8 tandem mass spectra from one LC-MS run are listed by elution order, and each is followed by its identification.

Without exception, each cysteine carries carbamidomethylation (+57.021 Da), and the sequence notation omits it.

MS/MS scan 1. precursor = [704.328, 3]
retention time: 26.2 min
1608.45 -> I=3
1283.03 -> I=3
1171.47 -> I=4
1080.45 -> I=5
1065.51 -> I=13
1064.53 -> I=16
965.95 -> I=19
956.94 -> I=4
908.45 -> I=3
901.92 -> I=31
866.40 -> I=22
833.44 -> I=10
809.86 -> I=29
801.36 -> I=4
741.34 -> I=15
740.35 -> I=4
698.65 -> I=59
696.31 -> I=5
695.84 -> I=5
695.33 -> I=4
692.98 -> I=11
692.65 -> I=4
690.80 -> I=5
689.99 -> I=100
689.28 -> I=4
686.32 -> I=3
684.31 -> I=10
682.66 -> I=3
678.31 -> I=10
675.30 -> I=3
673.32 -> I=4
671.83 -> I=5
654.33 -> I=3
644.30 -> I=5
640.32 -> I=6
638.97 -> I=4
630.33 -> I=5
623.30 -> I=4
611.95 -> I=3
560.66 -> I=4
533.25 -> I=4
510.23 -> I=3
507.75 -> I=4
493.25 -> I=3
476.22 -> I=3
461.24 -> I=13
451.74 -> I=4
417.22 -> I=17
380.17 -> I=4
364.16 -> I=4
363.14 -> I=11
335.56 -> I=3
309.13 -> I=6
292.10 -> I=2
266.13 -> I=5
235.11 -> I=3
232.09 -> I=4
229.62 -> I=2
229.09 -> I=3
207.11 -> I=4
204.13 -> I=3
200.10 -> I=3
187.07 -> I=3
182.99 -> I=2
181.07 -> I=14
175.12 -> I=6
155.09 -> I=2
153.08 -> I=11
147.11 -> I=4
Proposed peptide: (carb)-HQAIHTGSRPFSCPQCGK [99%]
Theoretical neutral mass: 2109.9585 Da
From protein: Zinc finger protein 467 (ZNF467, Q7Z7K2)
Ion assignments: 147.11 (y1), 204.13 (y2), 364.16 (y3), 1080.45 (y9), 690.80 (y12^2), 741.34 (y13^2), 809.86 (y14^2), 866.40 (y15^2), 901.92 (y16^2), 965.95 (y17^2), 644.30 (y17^3), 181.07 (b1), 309.13 (b2), 380.17 (b3), 493.25 (b4), 956.94 (y17-18^2), 292.10 (b2-17), 363.14 (b3-17), 476.22 (b4-17), 507.75 (b9-17^2), 673.32 (b12-17^2), 801.36 (b14-18^2), 153.08 (a1), 698.65 (prec-17^3), 200.10 (int QA), 207.11 (int FS-28), 235.11 (int FS)

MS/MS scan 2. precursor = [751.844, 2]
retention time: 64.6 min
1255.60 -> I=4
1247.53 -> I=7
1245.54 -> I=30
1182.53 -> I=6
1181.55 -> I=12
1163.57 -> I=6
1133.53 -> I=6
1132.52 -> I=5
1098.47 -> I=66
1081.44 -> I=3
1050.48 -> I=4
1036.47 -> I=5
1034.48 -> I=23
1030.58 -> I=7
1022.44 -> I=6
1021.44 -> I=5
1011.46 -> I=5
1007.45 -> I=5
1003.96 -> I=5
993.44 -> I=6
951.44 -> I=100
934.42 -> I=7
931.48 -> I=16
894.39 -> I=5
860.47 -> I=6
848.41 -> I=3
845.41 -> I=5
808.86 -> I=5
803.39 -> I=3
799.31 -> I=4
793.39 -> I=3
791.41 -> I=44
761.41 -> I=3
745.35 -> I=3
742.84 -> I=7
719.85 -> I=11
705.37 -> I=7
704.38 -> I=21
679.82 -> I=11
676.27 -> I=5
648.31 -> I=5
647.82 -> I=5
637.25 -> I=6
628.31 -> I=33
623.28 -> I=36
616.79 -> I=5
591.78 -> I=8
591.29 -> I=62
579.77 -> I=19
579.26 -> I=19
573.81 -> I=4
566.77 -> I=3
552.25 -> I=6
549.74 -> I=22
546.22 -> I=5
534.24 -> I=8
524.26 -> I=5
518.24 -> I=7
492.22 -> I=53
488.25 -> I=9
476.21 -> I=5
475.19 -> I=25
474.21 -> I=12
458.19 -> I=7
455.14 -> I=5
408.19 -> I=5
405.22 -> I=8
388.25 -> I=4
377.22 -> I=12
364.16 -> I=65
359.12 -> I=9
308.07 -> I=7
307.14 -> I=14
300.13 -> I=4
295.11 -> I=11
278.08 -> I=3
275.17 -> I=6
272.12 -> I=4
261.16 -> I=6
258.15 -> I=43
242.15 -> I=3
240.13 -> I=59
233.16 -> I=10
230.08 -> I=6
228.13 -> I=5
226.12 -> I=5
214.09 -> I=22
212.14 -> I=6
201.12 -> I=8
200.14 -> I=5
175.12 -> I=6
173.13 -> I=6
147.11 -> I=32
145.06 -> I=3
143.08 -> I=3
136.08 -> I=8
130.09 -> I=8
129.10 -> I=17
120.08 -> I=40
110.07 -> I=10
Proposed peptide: GSLFM(ox)CSIVQGCK [99%]
Theoretical neutral mass: 1501.6727 Da
From protein: E3 ubiquitin-protein ligase Hakai (CBLL1, Q75N03)
Ion assignments: 147.11 (y1), 307.14 (y2), 364.16 (y3), 492.22 (y4), 591.29 (y5), 704.38 (y6), 791.41 (y7), 951.44 (y8), 1098.47 (y9), 549.74 (y9^2), 1245.54 (y10), 623.28 (y10^2), 679.82 (y11^2), 145.06 (b2), 258.15 (b3), 552.25 (b5), 799.31 (b7), 1011.46 (b9), 129.10 (y1-18), 130.09 (y1-17), 474.21 (y4-18), 475.19 (y4-17), 934.42 (y8-17), 1034.48 (y9-64), 1081.44 (y9-17), 1181.55 (y10-64), 647.82 (y11-64^2), 240.13 (b3-18), 488.25 (b5-64), 534.24 (b5-18), 894.39 (b8-18), 524.26 (a5), 719.85 (prec-64^2), 742.84 (prec-18^2), 173.13 (int SL-28), 200.14 (int VQ-28), 201.12 (int SL), 228.13 (int VQ), 233.16 (int LF-28), 261.16 (int LF), 295.11 (int FM(ox)), 308.07 (int M(ox)C), 408.19 (int LFM(ox)), 455.14 (int FM(ox)C), 120.08 (imm(F))

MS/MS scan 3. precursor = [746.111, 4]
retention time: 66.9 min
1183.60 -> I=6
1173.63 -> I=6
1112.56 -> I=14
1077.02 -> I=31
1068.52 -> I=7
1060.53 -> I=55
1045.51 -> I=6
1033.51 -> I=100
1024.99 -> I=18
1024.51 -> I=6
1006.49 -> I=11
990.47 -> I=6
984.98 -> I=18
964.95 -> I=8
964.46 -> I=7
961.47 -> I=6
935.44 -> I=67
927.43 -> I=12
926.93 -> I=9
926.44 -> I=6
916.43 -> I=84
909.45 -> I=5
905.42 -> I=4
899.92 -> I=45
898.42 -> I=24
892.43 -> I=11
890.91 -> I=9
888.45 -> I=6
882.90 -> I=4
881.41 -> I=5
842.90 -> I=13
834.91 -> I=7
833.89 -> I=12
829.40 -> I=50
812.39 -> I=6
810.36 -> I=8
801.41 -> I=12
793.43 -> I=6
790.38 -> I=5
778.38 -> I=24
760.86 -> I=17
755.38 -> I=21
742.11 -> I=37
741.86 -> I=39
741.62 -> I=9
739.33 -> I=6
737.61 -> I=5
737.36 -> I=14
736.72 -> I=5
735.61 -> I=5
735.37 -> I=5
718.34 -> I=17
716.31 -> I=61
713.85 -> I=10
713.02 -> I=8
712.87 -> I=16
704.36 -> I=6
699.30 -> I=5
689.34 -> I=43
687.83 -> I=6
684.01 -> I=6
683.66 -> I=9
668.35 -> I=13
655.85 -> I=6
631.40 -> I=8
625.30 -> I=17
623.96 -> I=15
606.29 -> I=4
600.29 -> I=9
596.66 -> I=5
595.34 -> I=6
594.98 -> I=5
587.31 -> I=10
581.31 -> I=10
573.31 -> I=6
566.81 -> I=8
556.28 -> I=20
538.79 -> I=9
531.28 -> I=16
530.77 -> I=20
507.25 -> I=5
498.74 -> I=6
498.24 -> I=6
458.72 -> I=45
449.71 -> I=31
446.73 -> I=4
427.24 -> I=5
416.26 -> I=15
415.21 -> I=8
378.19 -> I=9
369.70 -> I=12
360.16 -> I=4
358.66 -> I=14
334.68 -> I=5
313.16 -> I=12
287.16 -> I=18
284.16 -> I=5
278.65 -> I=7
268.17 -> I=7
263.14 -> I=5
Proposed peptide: (carb)-RLNECISPVANEMNHLPAHSHDLQR [99%]
Theoretical neutral mass: 2980.4144 Da
From protein: Nuclear autoantigen Sp-100 (SP100, P23497)
Ion assignments: 416.26 (y3), 531.28 (y4), 668.35 (y5), 334.68 (y5^2), 755.38 (y6), 378.19 (y6^2), 892.43 (y7), 446.73 (y7^2), 1060.53 (y9), 530.77 (y9^2), 1173.63 (y10), 587.31 (y10^2), 655.85 (y11^2), 712.87 (y12^2), 778.38 (y13^2), 842.90 (y14^2), 899.92 (y15^2), 600.29 (y15^3), 935.44 (y16^2), 623.96 (y16^3), 984.98 (y17^2), 1033.51 (y18^2), 689.34 (y18^3), 1077.02 (y19^2), 718.34 (y19^3), 427.24 (b3), 556.28 (b4), 278.65 (b4^2), 716.31 (b5), 358.66 (b5^2), 829.40 (b6), 415.21 (b6^2), 916.43 (b7), 458.72 (b7^2), 507.25 (b8^2), 1112.56 (b9), 1183.60 (b10), 713.85 (b12^2), 961.47 (b16^2), 1045.51 (b18^2), 737.36 (y6-18), 704.36 (y12-17^2), 833.89 (y14-18^2), 890.91 (y15-18^2), 926.44 (y16-18^2), 926.93 (y16-17^2), 1024.51 (y18-18^2), 1024.99 (y18-17^2), 1068.52 (y19-17^2), 699.30 (b5-17), 898.42 (b7-18), 449.71 (b7-18^2), 498.24 (b8-18^2), 801.41 (a6), 741.62 (prec-18^4), 741.86 (prec-17^4), 268.17 (int PVA), 284.16 (int SPV), 498.74 (b8-18^2 isotope), 742.11 (prec-17^4 isotope), 927.43 (y16-17^2 isotope)

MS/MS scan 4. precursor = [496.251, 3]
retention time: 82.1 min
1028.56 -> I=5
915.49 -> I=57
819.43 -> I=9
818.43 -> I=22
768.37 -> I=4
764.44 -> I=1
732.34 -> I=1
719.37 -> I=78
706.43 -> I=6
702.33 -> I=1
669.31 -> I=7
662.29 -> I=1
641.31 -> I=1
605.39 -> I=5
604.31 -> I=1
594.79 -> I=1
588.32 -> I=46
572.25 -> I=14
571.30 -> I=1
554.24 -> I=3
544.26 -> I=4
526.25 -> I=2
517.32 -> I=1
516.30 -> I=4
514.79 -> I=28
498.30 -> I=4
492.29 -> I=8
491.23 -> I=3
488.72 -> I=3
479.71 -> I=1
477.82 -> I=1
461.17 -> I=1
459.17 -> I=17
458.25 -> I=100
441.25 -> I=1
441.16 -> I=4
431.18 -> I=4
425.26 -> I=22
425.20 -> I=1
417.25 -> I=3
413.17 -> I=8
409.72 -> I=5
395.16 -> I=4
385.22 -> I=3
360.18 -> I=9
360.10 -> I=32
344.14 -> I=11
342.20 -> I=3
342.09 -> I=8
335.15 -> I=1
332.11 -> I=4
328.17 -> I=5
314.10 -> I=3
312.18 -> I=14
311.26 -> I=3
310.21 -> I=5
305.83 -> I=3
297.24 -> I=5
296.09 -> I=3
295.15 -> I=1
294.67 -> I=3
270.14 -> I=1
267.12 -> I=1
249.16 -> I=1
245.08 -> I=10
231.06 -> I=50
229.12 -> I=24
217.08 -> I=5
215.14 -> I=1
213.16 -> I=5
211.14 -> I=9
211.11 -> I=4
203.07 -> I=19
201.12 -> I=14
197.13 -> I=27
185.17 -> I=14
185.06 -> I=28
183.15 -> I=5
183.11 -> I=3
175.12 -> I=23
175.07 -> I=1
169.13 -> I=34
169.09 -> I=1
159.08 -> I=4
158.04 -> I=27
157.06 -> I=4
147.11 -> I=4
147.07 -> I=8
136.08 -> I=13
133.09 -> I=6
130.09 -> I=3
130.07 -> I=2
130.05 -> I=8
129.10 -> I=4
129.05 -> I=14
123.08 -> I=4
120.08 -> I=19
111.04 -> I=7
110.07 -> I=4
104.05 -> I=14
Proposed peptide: N(deam)DEVLPVMYIHR [99%]
Theoretical neutral mass: 1485.7286 Da
From protein: Smad nuclear-interacting protein 1 (SNIP1, Q8TAD8)
Ion assignments: 175.12 (y1), 312.18 (y2), 425.26 (y3), 588.32 (y4), 294.67 (y4^2), 719.37 (y5), 360.18 (y5^2), 818.43 (y6), 409.72 (y6^2), 915.49 (y7), 458.25 (y7^2), 1028.56 (y8), 514.79 (y8^2), 231.06 (b2), 360.10 (b3), 459.17 (b4), 572.25 (b5), 669.31 (b6), 768.37 (b7), 295.15 (y2-17), 571.30 (y4-17), 702.33 (y5-17), 342.09 (b3-18), 441.16 (b4-18), 554.24 (b5-18), 203.07 (a2), 332.11 (a3), 431.18 (a4), 544.26 (a5), 641.31 (a6), 169.13 (int PV-28), 183.15 (int LP-28), 185.17 (int VL-28), 197.13 (int PV), 201.12 (int EV-28), 211.11 (int EV-18), 211.14 (int LP), 213.16 (int VL), 217.08 (int DE-28), 229.12 (int EV), 245.08 (int DE), 310.21 (int VLP), 328.17 (int PVM), 342.20 (int EVL), 344.14 (int DEV), 441.25 (int LPVM), 491.23 (int PVMY), 604.31 (int PVMYI), 104.05 (imm(M)), 110.07 (imm(H)), 136.08 (imm(Y))

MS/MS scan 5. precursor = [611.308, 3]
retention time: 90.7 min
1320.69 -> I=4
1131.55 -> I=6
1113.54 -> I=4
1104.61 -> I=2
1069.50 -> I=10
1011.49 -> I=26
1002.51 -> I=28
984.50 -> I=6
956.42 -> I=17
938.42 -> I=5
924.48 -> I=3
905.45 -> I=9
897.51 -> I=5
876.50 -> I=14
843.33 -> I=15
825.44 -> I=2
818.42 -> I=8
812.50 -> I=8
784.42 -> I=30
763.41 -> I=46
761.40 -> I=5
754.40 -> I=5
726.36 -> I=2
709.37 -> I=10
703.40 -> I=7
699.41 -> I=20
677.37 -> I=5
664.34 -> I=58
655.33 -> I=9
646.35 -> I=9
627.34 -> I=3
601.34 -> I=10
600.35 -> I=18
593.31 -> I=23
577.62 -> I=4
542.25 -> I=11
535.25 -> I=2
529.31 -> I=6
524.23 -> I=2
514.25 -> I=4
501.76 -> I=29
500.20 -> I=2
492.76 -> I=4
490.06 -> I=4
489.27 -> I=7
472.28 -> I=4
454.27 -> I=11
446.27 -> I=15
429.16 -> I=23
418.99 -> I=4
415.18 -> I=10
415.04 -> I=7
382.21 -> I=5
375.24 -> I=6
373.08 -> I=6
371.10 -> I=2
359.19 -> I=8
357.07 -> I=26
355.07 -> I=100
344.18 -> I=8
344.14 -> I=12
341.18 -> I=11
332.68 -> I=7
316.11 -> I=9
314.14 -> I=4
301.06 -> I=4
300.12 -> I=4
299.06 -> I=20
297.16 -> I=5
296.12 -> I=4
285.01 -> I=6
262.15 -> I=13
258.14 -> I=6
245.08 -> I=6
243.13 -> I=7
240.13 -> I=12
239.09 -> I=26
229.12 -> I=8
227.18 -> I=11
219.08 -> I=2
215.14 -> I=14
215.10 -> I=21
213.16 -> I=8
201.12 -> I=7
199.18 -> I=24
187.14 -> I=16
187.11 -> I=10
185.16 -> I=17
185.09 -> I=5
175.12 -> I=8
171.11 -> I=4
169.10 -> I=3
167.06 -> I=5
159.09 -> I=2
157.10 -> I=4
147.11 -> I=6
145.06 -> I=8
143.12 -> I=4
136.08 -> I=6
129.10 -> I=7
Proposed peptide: VDEAPSEDLLVAM(ox)ALSR [99%]
Theoretical neutral mass: 1830.9033 Da
From protein: Structure-specific endonuclease subunit SLX4 (SLX4, Q8IY92)
Ion assignments: 175.12 (y1), 262.15 (y2), 375.24 (y3), 446.27 (y4), 593.31 (y5), 297.16 (y5^2), 664.34 (y6), 332.68 (y6^2), 763.41 (y7), 382.21 (y7^2), 876.50 (y8), 1104.61 (y10), 1320.69 (y12), 709.37 (y13^2), 215.10 (b2), 344.14 (b3), 415.18 (b4), 843.33 (b8), 956.42 (b9), 1069.50 (b10), 529.31 (y5-64), 600.35 (y6-64), 699.41 (y7-64), 812.50 (y8-64), 677.37 (y13-64^2), 938.42 (b9-18), 187.11 (a2), 296.12 (int PSE-18), 314.14 (int PSE), 316.11 (int DEA), 429.16 (int PSED), 542.25 (int PSEDL), 655.33 (int PSEDLL)

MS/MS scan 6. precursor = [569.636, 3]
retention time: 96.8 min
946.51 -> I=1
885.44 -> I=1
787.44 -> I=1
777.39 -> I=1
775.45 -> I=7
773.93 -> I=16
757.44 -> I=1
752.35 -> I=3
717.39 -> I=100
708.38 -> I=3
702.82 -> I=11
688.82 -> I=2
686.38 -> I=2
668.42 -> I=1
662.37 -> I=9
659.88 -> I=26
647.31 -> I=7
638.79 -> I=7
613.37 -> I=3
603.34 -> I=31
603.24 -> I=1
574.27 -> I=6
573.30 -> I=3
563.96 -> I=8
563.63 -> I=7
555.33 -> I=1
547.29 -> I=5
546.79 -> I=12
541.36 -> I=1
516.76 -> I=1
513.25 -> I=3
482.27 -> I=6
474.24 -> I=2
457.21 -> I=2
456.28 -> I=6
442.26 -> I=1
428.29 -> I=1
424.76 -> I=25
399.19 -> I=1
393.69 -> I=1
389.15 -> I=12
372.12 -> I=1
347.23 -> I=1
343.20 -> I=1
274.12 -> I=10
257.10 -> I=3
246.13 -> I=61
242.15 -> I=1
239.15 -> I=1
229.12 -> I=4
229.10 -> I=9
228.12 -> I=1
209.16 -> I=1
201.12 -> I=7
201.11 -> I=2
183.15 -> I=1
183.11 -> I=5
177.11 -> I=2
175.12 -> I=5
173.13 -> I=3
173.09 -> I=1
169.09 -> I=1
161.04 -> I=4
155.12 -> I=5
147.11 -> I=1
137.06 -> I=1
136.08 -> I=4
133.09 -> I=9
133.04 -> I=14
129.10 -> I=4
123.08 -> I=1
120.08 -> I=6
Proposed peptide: CLDILEDYLIQRR [99%]
Theoretical neutral mass: 1705.8821 Da
Ion assignments: 175.12 (y1), 424.76 (y6^2), 482.27 (y7^2), 546.79 (y8^2), 603.34 (y9^2), 659.88 (y10^2), 717.39 (y11^2), 773.93 (y12^2), 274.12 (b2), 389.15 (b3), 442.26 (y3-17), 555.33 (y4-17), 668.42 (y5-17), 946.51 (y7-17), 708.38 (y11-18^2), 133.04 (a1), 246.13 (a2), 563.63 (prec-18^3), 563.96 (prec-17^3), 201.12 (int LD-28), 229.12 (int LD), 242.15 (int IQ), 136.08 (imm(Y))

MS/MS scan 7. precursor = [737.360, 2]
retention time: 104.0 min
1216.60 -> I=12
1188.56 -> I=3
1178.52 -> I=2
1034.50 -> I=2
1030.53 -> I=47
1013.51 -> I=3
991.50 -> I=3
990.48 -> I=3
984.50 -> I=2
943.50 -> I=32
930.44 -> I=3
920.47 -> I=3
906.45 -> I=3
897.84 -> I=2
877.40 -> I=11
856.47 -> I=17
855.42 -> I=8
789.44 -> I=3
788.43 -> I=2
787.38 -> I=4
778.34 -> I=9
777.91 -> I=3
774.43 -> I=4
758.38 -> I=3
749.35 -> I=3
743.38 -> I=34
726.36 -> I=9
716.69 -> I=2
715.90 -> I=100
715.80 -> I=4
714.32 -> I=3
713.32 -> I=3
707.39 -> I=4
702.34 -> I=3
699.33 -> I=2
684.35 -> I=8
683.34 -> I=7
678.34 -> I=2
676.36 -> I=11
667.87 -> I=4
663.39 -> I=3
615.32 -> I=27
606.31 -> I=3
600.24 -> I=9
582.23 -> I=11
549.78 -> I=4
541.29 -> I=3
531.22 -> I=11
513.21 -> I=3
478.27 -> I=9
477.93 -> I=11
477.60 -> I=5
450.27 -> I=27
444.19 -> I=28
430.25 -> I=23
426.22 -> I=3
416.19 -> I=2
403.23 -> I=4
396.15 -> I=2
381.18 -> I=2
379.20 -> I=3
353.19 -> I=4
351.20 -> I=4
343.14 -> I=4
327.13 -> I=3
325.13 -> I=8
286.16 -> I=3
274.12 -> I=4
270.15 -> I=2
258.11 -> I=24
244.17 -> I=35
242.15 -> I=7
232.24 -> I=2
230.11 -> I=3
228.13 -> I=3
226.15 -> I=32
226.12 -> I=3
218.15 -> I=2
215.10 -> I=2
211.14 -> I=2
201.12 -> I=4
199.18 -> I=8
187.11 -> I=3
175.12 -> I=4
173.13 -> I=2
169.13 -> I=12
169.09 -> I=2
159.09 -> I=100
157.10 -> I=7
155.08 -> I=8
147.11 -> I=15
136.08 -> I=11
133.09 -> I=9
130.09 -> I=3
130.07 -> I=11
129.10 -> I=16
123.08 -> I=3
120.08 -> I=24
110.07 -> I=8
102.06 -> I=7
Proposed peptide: (carb)-DVWSSIQGQWPK [99%]
Theoretical neutral mass: 1472.7048 Da
From protein: AT-rich interactive domain-containing protein 4B (ARID4B, Q4LE39)
Ion assignments: 147.11 (y1), 244.17 (y2), 430.25 (y3), 615.32 (y5), 743.38 (y6), 856.47 (y7), 943.50 (y8), 1030.53 (y9), 258.11 (b2), 444.19 (b3), 531.22 (b4), 129.10 (y1-18), 130.09 (y1-17), 226.15 (y2-18), 726.36 (y6-17), 1013.51 (y9-17), 513.21 (b4-18), 600.24 (b5-18), 713.32 (b6-18), 230.11 (a2), 416.19 (a3), 173.13 (int SI-28), 201.12 (int SI), 242.15 (int IQ), 274.12 (int WS), 286.16 (int VW), 159.09 (imm(W))

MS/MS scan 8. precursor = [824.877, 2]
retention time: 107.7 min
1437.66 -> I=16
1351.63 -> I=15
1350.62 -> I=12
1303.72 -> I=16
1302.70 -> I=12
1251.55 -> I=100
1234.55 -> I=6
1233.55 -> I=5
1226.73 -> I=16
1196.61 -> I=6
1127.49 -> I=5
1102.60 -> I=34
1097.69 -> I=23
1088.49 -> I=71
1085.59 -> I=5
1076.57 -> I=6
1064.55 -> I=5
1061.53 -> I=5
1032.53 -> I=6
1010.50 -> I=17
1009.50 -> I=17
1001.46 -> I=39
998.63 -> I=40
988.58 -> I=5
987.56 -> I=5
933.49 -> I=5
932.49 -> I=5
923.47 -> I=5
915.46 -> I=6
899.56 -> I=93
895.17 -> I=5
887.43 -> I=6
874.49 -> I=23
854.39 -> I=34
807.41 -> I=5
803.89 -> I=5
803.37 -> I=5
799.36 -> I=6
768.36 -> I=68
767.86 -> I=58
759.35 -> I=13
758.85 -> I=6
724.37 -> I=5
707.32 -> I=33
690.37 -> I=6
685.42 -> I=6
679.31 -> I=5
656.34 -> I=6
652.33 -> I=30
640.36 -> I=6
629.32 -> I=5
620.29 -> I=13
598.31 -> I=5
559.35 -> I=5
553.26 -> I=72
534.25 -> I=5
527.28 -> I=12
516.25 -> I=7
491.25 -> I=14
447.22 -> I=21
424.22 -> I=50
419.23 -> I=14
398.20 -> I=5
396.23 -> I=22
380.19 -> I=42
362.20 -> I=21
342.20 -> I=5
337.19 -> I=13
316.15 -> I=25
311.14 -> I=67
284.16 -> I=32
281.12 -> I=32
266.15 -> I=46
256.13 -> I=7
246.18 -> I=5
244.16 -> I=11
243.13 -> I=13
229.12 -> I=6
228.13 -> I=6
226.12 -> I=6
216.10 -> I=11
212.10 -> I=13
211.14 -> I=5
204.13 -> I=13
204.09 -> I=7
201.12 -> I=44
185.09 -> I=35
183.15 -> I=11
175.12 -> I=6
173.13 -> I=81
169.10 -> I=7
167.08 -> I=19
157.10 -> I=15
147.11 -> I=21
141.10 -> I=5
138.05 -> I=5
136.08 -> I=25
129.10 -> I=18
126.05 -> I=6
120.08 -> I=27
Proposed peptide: (carb)-APSVYSFFSEEGTGK [99%]
Theoretical neutral mass: 1647.7417 Da
From protein: Zinc finger protein 106 (ZNF106, Q9H2Y7)
Ion assignments: 147.11 (y1), 204.13 (y2), 362.20 (y4), 491.25 (y5), 620.29 (y6), 707.32 (y7), 854.39 (y8), 1001.46 (y9), 1088.49 (y10), 1251.55 (y11), 1350.62 (y12), 1437.66 (y13), 767.86 (y14^2), 212.10 (b2), 398.20 (b4), 129.10 (y1-18), 1233.55 (y11-18), 758.85 (y14-18^2), 759.35 (y14-17^2), 281.12 (b3-18), 380.19 (b4-18), 216.10 (int GTG), 266.15 (int PSV-18), 284.16 (int PSV), 447.22 (int PSVY), 534.25 (int PSVYS), 120.08 (imm(F)), 136.08 (imm(Y)), 768.36 (y14^2 isotope), 1234.55 (y11-18 isotope), 1351.63 (y12 isotope)

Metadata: Species of origin: Homo sapiens. Conditions of this sample: strain: U2OS; treatment: untreated; time: 0 h; extract: His10-SUMO-2 conjugate purification (denaturing). Proteins were digested with trypsin. The data were collected using HCD fragmentation.